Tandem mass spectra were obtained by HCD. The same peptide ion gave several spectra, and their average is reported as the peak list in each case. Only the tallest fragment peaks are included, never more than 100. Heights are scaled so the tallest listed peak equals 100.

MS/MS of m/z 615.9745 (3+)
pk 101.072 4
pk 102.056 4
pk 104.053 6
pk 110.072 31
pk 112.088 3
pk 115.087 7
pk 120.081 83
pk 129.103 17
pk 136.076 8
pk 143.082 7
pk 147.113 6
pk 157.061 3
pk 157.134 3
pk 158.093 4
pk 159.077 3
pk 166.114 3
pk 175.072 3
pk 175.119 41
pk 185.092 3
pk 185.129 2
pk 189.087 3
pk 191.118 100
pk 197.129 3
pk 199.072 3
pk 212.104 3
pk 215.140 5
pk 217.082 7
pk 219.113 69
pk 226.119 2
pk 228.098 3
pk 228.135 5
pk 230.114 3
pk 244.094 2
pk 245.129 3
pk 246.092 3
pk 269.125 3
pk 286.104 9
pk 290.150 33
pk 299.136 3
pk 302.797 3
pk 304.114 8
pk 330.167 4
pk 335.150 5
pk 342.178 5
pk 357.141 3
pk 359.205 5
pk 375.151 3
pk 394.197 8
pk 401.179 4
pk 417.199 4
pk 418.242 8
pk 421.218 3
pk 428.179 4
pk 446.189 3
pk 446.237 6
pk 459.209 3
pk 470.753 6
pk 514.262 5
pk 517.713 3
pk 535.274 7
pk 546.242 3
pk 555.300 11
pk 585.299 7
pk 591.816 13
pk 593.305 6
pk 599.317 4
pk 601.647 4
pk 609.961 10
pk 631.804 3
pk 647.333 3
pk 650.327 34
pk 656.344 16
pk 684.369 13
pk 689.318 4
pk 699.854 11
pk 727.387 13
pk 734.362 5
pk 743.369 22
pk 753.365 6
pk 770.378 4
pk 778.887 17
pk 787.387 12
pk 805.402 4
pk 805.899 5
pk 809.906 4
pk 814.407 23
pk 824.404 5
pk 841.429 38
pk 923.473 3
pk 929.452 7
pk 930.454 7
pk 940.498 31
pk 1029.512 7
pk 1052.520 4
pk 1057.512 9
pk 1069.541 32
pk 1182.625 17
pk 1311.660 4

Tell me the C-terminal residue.
It is arginine (R).

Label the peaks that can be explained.
102.056 → Imm-E
110.072 → Imm-H
112.088 → Imm-R-NH3
115.087 → internal AA-CO
120.081 → Imm-F
143.082 → internal AA
157.061 → internal SS-H2O
158.093 → y1-NH3
159.077 → internal AS
175.072 → internal SS
175.119 → y1
189.087 → internal SE-CO
191.118 → a2
199.072 → internal SE-H2O
212.104 → internal AAS-H2O
217.082 → internal SE
219.113 → b2
230.114 → internal AAS
286.104 → internal SSE-H2O
290.150 → b3
304.114 → internal SSE
330.167 → internal SEL
375.151 → internal ASSE
417.199 → internal SSEL
418.242 → y3
421.218 → y7^2
459.209 → internal SELE
470.753 → y8^2
535.274 → y9^2
555.300 → y4
591.816 → y10^2
647.333 → y11-H2O^2
656.344 → y5
699.854 → y12^2
727.387 → y6
734.362 → y13-H2O^2
743.369 → y13^2
770.378 → b15-NH3^2
778.887 → b15^2
805.402 → y15-H2O^2
805.899 → y15-NH3^2
814.407 → y15^2
824.404 → y7-NH3
841.429 → y7
923.473 → y8-NH3
940.498 → y8
1052.520 → y9-NH3
1069.541 → y9
1182.625 → y10
1311.660 → y11

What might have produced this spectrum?
AFAASSELEVNATHKDR
Reliability: 99%
Lower-ranked matches: n/a

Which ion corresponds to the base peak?
Assignment for m/z 191.118: a2, i.e. the first 2 residues (AF), charge 1+, minus CO.

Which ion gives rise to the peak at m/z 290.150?
m/z: 290.150 | Ion: b3 | Description: the first 3 residues (AFA), charge 1+